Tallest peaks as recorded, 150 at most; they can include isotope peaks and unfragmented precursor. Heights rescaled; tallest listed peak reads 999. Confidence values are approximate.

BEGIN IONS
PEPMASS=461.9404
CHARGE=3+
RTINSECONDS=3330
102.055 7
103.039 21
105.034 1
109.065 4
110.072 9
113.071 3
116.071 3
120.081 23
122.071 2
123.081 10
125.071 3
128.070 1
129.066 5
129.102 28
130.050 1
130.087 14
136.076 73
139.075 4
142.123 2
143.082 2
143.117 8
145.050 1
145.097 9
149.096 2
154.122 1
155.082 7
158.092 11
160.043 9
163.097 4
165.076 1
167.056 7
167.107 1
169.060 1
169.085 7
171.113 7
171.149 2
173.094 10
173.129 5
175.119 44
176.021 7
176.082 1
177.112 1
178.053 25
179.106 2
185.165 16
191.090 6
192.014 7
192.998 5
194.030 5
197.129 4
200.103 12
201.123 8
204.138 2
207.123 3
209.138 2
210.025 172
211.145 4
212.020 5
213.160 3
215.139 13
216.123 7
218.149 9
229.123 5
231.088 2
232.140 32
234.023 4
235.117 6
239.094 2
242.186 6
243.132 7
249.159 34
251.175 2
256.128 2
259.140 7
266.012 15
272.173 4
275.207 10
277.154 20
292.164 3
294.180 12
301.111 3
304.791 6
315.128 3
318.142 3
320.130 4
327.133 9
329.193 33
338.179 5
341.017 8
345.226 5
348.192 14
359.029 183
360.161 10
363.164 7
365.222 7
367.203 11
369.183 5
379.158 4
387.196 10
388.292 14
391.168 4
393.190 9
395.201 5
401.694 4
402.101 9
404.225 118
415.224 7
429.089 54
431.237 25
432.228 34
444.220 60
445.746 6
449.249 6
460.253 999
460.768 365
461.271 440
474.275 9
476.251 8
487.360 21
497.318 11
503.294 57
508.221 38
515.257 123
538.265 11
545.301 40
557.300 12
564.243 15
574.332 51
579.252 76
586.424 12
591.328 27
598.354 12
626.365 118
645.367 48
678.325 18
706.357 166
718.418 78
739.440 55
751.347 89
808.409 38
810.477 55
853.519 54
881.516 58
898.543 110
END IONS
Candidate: VRQLELAAVGATR [confident]
Formula: C59H106N20O18; Monoisotopic mass: 1382.7994 Da; Precursor mass error: -0.0 ppm; Bond coverage: 7 of 12; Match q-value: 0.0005; Protein: BAP29/BAP31 transmembrane domain-containing protein (CHLRE_01g018600v5, A0A2K3E5Z9); Protein positions: 133-145; Protein's organism: Chlamydomonas reinhardtii; Measured neutral mass: 1382.799 Da; Stretches of unproven order: V1-L4, G10-T12
Identified fragments: 102.055 [imm(E)] | 120.081 [b2-NH3^2] | 158.092 [y1-NH3] | 175.119 [y1] | 249.159 [b4^2] | 259.140 [y2-NH3] | 329.193 [y3-H2O] | 367.203 [b3-NH3] | 387.196 [y4-NH3] | 404.225 [y4] | 497.318 [b4] | 503.294 [y5] | 557.300 [y6-NH3] | 574.332 [y6] | 626.365 [b5] | 645.367 [y7] | 739.440 [b6] | 810.477 [b7] | 853.519 [a8] | 881.516 [b8]

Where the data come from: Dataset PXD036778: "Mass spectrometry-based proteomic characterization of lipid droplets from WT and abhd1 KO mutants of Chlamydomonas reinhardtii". Sample source (organism): Chlamydomonas reinhardtii. Recorded for this sample: material: isolated lipid droplets; treatment: nitrogen starvation; genotype: abhd1-2 knockout. The sample was digested using trypsin. MS used: Q Exactive HF.